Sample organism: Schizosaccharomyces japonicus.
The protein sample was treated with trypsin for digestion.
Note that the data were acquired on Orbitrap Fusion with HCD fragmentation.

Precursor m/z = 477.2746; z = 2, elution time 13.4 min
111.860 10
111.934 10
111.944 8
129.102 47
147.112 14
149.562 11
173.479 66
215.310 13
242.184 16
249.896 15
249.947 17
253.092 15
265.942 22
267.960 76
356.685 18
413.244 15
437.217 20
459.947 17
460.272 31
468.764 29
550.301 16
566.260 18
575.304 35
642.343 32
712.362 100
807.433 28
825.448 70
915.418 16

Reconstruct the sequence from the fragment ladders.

Precursor: m/z 477.2746; charge: 2+; neutral mass: 952.535 Da.

For the y series, read from the C-terminus and start from water plus a proton (19.018):
y1 147.112: +128.094 = K
y? 460.272: +313.160 = an open gap
y? 575.304: +115.032 = D
y? 712.362: +137.058 = H
y? 825.448: +113.086 = L/I
Delta (MH+ - last y): 128.09 = K

Reading the b ions from the N-terminus, with a proton (1.007) as the start:
b2 242.184: +241.177 = a gap consistent with K + L/I
b? 807.433: +565.249 = an open gap
Last b -> MH+ - H2O (whole peptide): 128.10 = K

The steps fix KLHD<gap 313.160>K, where a mass stands for residues that they leave open. L = Leu or Ile.

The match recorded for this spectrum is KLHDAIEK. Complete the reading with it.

313.160: AIE, 313.164 by calculation
Peptide mass: 952.534 Da (calculated).

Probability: 99%
Peak assignments: 147.11 -> y(1), 460.27 -> y(4), 575.30 -> y(5), 712.36 -> y(6), 356.69 -> y(6)^2, 825.45 -> y(7), 242.18 -> b(2), 807.43 -> b(7), 129.10 -> y(1)-18, 468.76 -> prec-17^2, 253.09 -> internal HD, 437.22 -> internal LHDA